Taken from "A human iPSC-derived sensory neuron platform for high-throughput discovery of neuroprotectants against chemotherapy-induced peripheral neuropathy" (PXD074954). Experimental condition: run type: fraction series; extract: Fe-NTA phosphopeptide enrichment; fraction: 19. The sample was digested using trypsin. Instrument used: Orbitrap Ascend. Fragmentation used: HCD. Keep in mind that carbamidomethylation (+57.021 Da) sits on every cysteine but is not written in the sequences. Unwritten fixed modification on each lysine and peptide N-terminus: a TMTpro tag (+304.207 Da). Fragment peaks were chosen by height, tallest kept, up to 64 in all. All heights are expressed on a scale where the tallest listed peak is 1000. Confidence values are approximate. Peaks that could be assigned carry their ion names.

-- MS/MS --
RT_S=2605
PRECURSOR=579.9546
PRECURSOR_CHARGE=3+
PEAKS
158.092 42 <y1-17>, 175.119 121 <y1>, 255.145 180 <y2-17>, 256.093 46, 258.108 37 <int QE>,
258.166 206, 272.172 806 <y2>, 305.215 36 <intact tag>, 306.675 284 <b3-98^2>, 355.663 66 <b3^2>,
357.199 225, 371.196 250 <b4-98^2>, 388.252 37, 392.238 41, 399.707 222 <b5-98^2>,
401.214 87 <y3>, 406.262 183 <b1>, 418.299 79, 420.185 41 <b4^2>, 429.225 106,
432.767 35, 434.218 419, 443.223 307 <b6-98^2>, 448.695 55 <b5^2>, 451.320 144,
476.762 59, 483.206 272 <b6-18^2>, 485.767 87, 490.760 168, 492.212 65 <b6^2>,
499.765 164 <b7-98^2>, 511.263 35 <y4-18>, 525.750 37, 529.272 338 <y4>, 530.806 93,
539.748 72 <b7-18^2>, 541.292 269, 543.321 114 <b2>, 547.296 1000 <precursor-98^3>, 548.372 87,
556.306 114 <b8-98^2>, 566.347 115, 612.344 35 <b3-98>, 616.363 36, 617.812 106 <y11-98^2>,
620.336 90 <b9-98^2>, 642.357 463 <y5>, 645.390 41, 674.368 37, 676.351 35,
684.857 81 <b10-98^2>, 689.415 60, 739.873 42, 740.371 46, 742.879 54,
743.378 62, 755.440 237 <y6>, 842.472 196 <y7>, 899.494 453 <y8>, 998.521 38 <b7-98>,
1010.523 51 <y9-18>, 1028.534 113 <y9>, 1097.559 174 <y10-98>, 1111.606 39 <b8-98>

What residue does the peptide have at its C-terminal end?
Residue: arginine (R).

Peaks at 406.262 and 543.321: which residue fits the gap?
Peak-to-peak difference 137.059; matches histidine (H), residue mass 137.059.

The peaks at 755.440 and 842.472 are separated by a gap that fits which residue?
Gap 87.032: serine (S), residue mass 87.032.

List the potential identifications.
#1 THS(ph)EGSLLQEPR - very strong

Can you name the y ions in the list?
y1, y2, y3, y4, y5, y6, y7, y8 and y9.

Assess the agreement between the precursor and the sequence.
By calculation the m/z is 579.9546, which means an error of 0.0 ppm.